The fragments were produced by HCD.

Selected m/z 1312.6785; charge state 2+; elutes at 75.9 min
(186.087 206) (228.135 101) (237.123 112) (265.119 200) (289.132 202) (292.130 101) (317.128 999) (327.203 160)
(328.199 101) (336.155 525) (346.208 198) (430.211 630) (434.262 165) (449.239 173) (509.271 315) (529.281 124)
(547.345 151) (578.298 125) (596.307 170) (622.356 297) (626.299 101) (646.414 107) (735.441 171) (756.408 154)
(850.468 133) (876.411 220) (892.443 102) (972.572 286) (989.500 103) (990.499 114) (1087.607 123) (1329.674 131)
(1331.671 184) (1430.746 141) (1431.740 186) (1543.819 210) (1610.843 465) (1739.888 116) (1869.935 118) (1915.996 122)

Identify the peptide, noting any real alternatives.
NAMLVNLEEPLASTYQDILYQAK 90%

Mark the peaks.
186.09 = b2, 228.14 = int(NL), 237.12 = int(TY-CO), 265.12 = int(TY), 289.13 = a3, 292.13 = int(YQ), 317.13 = b3, 327.20 = int(LVN), 328.20 = y3-H2O, 346.21 = y3, 430.21 = b4, 509.27 = y4, 529.28 = b5, 622.36 = y5, 626.30 = b6-NH3, 735.44 = y6, 756.41 = b7, 850.47 = y7, 1329.67 = y11, 1610.84 = y14, 1739.89 = y15